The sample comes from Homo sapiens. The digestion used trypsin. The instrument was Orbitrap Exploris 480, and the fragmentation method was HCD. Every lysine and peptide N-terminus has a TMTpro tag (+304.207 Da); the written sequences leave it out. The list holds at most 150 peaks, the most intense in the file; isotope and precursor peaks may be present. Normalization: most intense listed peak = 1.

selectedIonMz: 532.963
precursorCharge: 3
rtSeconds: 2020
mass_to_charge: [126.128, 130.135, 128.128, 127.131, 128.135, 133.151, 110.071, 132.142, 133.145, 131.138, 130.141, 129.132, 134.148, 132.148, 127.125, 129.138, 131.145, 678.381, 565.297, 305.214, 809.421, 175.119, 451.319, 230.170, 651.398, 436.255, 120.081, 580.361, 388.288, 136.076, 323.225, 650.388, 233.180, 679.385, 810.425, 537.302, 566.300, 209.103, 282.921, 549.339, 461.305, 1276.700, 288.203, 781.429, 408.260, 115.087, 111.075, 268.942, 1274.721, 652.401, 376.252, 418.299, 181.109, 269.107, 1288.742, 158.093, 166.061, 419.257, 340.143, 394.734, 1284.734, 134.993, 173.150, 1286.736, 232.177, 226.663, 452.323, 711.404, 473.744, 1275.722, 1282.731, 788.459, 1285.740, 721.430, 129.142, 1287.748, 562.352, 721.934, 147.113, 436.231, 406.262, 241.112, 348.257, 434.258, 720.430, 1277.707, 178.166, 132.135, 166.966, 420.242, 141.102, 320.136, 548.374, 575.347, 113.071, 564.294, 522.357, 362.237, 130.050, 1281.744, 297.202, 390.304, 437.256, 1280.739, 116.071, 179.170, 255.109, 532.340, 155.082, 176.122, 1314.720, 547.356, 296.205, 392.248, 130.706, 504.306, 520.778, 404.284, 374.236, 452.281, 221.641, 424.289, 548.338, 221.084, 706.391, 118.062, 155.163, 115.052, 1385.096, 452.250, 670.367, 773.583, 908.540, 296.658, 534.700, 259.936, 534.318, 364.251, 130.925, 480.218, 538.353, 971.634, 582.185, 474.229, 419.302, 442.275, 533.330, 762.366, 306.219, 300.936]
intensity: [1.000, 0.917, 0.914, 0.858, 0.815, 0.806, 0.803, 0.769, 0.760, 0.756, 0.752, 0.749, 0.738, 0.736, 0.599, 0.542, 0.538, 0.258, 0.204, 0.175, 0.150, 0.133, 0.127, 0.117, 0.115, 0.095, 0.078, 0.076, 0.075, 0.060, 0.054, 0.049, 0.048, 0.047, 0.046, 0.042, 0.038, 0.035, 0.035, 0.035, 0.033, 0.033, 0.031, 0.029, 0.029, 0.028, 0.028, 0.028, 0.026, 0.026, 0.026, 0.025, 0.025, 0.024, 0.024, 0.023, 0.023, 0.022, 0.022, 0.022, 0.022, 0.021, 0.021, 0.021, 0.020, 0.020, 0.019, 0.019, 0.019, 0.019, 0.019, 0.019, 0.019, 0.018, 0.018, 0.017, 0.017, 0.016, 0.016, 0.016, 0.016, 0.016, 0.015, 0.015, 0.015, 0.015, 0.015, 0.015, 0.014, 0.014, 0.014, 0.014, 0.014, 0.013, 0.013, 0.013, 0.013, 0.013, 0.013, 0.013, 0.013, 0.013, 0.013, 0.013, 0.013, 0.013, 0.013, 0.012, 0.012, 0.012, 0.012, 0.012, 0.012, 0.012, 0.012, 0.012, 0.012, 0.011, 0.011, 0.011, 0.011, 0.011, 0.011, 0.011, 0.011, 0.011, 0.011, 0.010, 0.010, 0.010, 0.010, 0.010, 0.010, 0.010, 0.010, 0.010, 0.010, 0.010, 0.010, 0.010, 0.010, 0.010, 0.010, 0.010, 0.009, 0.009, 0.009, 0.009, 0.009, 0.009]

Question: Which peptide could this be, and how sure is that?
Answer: MELMHAEK (prob. 0.99)

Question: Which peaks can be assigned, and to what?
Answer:
imm(H)	110.071
imm(H) 13C	111.075
reporter	126.128
reporter	127.125
reporter	127.131
reporter	128.128
reporter	128.135
reporter	129.132
reporter	129.138
reporter	129.142
reporter	130.135
reporter	130.141
reporter	131.138
reporter	131.145
reporter	132.135
reporter	132.142
reporter	132.148
reporter	133.145
reporter	133.151
reporter	134.148
internal HA-CO	181.109
internal HA	209.103
internal MH-CO	241.112
internal MH	269.107
intact tag	305.214
intact tag 13C	306.219
internal MHA	340.143
y4++	394.734
a1	408.260
b1	436.255
b1 13C	437.256
y1	451.319
y1 13C	452.323
b5++	473.744
a2	537.302
y2-H2O	562.352
b2	565.297
b2 13C	566.300
y2	580.361
a3	650.388
y3	651.398
y3 13C	652.401
b3	678.381
b3 13C	679.385
a4	781.429
y4	788.459
b4	809.421
b4 13C	810.425

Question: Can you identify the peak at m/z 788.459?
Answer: mz=788.459; ion=y4; description=the last 4 residues (HAEK), charge 1+

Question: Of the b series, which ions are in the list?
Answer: b1, b2, b3, b4 and b5.